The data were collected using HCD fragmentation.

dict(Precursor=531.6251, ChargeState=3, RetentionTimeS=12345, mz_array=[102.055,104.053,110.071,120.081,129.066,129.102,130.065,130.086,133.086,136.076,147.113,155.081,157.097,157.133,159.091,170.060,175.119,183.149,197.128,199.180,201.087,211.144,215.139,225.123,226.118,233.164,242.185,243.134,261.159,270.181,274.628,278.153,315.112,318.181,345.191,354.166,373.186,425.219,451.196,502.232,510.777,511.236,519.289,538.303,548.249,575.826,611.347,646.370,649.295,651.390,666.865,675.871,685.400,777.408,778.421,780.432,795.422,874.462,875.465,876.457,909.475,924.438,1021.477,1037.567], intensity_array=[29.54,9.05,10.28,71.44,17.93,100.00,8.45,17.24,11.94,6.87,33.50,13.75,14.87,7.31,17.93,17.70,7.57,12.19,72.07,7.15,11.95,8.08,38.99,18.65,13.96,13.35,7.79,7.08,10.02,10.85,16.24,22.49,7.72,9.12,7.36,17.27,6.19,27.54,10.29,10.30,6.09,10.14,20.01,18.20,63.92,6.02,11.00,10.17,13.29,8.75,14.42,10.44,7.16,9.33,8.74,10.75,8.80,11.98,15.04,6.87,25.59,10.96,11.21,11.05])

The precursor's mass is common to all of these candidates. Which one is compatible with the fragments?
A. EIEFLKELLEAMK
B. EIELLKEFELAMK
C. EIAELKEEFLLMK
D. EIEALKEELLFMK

The answer is D, EIEALKEELLFMK.

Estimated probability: 99%
Annotation:
m/z 147.113: y1
m/z 278.153: y2
m/z 425.219: y3
m/z 538.303: y4
m/z 651.390: y5
m/z 780.432: y6
m/z 909.475: y7
m/z 1037.567: y8
m/z 519.289: y8 2+
m/z 575.826: y9 2+
m/z 611.347: y10 2+
m/z 675.871: y11 2+
m/z 243.134: b2
m/z 129.102: y1-H2O
m/z 130.086: y1-NH3
m/z 510.777: y8-NH3 2+
m/z 666.865: y11-H2O 2+
m/z 225.123: b2-H2O
m/z 354.166: b3-H2O
m/z 795.422: b7-H2O
m/z 102.055: a1
m/z 215.139: a2
m/z 201.087: EA internal
m/z 233.164: LF-CO internal
m/z 242.185: LK internal
m/z 261.159: LF internal
m/z 104.053: Imm-M
m/z 120.081: Imm-F